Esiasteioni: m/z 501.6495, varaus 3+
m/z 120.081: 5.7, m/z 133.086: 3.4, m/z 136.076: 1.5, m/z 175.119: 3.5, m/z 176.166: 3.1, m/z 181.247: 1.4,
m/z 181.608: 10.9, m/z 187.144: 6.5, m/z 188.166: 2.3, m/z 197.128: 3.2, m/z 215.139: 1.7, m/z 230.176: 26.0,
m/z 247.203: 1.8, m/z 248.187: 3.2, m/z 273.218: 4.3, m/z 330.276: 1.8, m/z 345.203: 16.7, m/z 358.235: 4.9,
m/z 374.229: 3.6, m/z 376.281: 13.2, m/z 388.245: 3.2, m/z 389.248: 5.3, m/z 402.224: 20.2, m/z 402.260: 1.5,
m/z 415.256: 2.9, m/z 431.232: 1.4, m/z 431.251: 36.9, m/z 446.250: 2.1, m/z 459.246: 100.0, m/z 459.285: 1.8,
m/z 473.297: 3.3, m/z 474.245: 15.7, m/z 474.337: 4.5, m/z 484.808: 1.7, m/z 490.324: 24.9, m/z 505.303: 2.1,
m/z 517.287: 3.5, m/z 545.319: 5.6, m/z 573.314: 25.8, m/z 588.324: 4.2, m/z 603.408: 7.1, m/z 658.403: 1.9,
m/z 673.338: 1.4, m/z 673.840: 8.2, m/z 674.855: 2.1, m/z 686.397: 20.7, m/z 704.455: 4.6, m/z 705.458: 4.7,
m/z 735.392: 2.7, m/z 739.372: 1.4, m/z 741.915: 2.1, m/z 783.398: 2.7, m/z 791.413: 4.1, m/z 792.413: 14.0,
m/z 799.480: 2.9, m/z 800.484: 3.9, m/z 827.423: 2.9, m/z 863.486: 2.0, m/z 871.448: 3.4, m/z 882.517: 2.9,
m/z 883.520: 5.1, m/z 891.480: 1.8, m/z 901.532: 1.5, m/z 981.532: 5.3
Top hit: [+229.1629]-DEVILTLNK[+229.1629]
Certainty: firm
Lower-ranked matches: none in contention
PTMs: a TMT 6/10/11-plex tag on the N-terminus and a TMT 6/10/11-plex tag on K9; Chemical formula: C62[13C]8H121N13[15N]2O20; Calculated mass: 1501.9121 Da; Mass error: +9.7 ppm; Intensity explained: 30%; Bonds covered: 8 of 8; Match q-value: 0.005; Protein match: DNA-directed RNA polymerase subunit alpha (rpoA, P0A7Z6); Residues: 96-104; Neutral mass: 1501.927 Da; Stretches of unproven order: none
Ions assigned:
b3: 573.314
y2: 490.324
b4: 686.397
b1: 345.203
b2: 474.245
y1: 376.281
y3: 603.408
a3: 545.319
y4: 704.455
y2-NH3: 473.297
b5: 799.480
b6-H2O: 882.517
a2: 446.250
a4: 658.403

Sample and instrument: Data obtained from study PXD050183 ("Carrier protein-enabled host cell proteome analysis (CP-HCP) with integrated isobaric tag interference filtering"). Sample origin: Escherichia coli. The study tests how a high-abundance recombinant protein (BSA) interferes with quantification of E. coli host cell proteins in TMT-multiplexed carrier-proteome experiments. It compares MS2 and MS3 (SPS with real-time search) acquisition methods and introduces an interference detection channel to flag co-isolation and co-fragmentation. Recorded for this sample: strain: DH5-alpha; material: cell lysate digest; medium: LB broth. Proteins were digested with trypsin. Fragmentation by HCD; spectra measured on Orbitrap Fusion.